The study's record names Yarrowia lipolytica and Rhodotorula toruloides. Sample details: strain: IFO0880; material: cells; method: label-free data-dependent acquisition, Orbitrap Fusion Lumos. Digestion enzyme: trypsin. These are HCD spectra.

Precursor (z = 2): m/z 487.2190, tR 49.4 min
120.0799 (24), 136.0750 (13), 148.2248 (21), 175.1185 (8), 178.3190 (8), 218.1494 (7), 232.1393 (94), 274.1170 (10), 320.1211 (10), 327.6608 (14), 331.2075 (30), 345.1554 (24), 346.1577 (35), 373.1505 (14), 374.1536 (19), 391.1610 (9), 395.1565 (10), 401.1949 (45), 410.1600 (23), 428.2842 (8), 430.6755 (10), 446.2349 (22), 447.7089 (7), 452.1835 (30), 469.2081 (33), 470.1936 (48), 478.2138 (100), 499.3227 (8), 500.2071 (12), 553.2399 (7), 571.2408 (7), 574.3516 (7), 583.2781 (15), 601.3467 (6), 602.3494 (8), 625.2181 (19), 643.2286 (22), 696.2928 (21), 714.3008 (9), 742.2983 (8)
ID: GDFAIDVGR + an aluminium ion in place of three protons (+23.958 Da) (site open) (90%)
Neutral mass: 972.423 Da
Annotated peaks:
m/z 175.12: y1+
m/z 232.14: y2+
m/z 331.21: y3+
m/z 470.19: y4+
m/z 583.28: y5+
m/z 327.66: y6++
m/z 401.19: y7++
m/z 320.12: b3+
m/z 391.16: b4+
m/z 643.23: b6+
m/z 742.30: b7+
m/z 452.18: y4-H2O+
m/z 373.15: b4-H2O+
m/z 625.22: b6-H2O+
m/z 714.30: a7+
m/z 478.21: precursor-H2O++
m/z 120.08: imm. F